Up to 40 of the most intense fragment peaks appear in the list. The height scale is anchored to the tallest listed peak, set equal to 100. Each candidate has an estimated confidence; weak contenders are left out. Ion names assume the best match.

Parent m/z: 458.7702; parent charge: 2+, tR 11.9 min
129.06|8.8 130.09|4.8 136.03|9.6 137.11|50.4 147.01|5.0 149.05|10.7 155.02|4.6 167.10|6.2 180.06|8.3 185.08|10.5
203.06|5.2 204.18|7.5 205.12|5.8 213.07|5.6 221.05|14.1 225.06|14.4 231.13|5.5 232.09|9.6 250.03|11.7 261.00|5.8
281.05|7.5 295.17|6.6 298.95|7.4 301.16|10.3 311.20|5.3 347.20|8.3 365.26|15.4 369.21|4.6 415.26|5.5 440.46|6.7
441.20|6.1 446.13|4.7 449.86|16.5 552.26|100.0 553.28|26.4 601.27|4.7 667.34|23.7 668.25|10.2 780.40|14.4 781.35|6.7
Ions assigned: y1 185.08 | y5 552.26 | y6 667.34 | y7 780.40 | b2 250.03 | b3 365.26 | y1-H2O 167.10 | y2-NH3 225.06 | b2-H2O 232.09 | b3-H2O 347.20 | p-H2O 2+ 449.86 | y5 isotope 553.28 | y6 isotope 668.25 | y7 isotope 781.35
Best candidate: K(+8)LDPNVGR(+10) - firm, 99%
Modifications: a heavy SILAC label on K1 and a heavy SILAC label on R8
Monoisotopic mass: 915.5257 Da
Precursor mass error: +0.2 ppm
Bonds covered: 4 of 7
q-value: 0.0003
From protein: Multiprotein-bridging factor 1 (MBF1, O14467)
Protein's organism: Saccharomyces cerevisiae
Precursor neutral mass: 915.526 Da
Order not fixed by the main ion series: P4-G7

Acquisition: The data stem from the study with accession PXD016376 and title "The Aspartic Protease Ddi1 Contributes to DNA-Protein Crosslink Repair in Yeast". This sample is of Saccharomyces cerevisiae origin. Chromatin pellets in 8 M urea, reduced/alkylated, Benzonase plus LysC then trypsin digestion, C18 desalting; 50 cm C18 nano-LC (nLC1000) on Orbitrap Fusion, HCD/EThcD fragmentation, ion-trap MS/MS, SILAC quantification. The sample: material: chromatin fraction. Digestion: trypsin. Precursors were fragmented using HCD; instrument: Orbitrap Fusion. MS2 resolution: low (0.5 m/z tolerance).